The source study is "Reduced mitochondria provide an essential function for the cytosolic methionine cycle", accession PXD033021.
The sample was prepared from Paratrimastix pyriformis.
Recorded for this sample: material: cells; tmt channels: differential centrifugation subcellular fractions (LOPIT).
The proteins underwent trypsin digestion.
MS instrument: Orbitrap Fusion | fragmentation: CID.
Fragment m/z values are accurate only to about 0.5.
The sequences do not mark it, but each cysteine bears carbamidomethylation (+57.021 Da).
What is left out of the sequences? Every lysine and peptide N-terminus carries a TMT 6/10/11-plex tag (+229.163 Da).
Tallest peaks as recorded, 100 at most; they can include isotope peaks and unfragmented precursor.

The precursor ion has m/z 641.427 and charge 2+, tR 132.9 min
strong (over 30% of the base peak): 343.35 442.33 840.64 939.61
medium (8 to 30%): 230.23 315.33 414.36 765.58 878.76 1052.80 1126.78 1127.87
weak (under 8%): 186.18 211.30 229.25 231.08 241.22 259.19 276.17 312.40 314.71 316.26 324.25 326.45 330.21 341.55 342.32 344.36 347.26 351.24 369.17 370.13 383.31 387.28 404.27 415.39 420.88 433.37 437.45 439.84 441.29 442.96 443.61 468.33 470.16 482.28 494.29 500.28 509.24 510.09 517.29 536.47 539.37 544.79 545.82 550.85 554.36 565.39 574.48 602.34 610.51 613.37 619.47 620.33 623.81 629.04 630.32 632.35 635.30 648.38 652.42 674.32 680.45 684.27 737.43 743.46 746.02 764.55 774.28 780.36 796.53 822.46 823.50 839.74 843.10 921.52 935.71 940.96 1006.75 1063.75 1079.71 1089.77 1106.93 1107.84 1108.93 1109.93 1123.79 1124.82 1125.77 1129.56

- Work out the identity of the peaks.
  404.27: y4, 517.29: y5 +I, 630.32: y6 +L, 840.64: y8 +PL, 939.61: y9 +V, 343.35: b1 +L, 442.33: b2 +V, 652.42: b4 +PL, 765.58: b5 +L, 878.76: b6 +I, 935.71: b7 +G, 1006.75: b8 +A, 1107.84: b9 +T, 387.28: y4-NH3, 315.33: a1, 414.36: a2, 1108.93: b9 iso1

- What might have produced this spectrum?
    LVPLLIGATR (prob. 99%)

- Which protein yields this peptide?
  Cullin-associated NEDD8-dissociated protein 1 (PAPYR_1660, A0ABQ8UUC3), residues 253 to 262.

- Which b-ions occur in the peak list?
  b1, b2, b4, b5, b6, b7, b8 and b9.

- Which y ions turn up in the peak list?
  y4, y5, y6, y8 and y9.

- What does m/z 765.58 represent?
  The m/z 765.58 peak is b5, meaning the first 5 residues (LVPLL), charge 1+.